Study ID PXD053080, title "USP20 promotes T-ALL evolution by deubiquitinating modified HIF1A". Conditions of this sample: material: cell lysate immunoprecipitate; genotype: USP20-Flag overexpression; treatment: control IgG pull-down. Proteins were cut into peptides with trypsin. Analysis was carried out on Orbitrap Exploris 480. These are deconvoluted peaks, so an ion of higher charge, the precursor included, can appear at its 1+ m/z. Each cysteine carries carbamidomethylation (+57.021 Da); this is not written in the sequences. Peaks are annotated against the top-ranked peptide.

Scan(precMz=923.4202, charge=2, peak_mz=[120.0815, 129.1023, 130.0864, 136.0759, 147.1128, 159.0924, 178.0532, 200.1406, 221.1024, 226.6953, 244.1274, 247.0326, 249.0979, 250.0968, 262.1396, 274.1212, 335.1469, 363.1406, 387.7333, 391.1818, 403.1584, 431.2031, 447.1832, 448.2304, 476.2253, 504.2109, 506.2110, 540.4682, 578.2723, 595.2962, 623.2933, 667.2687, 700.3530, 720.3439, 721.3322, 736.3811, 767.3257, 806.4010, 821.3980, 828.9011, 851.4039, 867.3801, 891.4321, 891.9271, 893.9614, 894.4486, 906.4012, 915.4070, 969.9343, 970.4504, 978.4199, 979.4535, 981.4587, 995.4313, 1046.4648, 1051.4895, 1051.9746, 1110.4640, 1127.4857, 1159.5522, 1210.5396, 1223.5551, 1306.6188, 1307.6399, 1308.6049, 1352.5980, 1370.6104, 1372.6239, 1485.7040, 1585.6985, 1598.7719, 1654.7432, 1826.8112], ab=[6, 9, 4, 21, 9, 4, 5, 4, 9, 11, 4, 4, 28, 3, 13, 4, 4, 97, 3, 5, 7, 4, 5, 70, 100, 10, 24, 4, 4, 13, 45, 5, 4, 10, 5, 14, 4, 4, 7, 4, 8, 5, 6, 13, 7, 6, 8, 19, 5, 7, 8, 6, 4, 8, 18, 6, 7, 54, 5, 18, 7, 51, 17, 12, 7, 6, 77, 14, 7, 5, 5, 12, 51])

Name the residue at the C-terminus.
That is lysine (K).

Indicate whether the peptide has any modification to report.
Yes, it bears cyclisation to pyroglutamate on the N-terminus and oxidation on M9.

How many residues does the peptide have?
Residues: 15.

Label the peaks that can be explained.
147.1128 y1, 262.1396 y2, 391.1818 y3, 506.2110 y4, 720.3439 y6, 867.3801 y7, 995.4313 y8, 1110.4640 y9, 1223.5551 y10, 1370.6104 y11, 249.0979 b2, 363.1406 b3, 476.2253 b4, 623.2933 b5, 736.3811 b6, 851.4039 b7, 979.4535 b8, 129.1023 y1-H2O, 130.0864 y1-NH3, 244.1274 y2-H2O, 978.4199 y8-NH3, 1046.4648 y9-CH4SO, 1159.5522 y10-CH4SO, 1306.6188 y11-CH4SO, 1352.5980 y11-H2O, 221.1024 a2, 335.1469 a3, 448.2304 a4, 595.2962 a5, 504.2109 int LDQM(+15.99), 120.0815 immonium F

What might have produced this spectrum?
(-17.03)-QHNIFLDQM(+15.99)TIDEDK
Probability: 99%

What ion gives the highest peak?
m/z 476.2253 is labelled b4, which refers to the first 4 residues (QHNI), charge 1+.

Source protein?
Kinesin-like protein KIF11 (KIF11, P52732), residues 876 to 890.

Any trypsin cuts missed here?
Count: 0.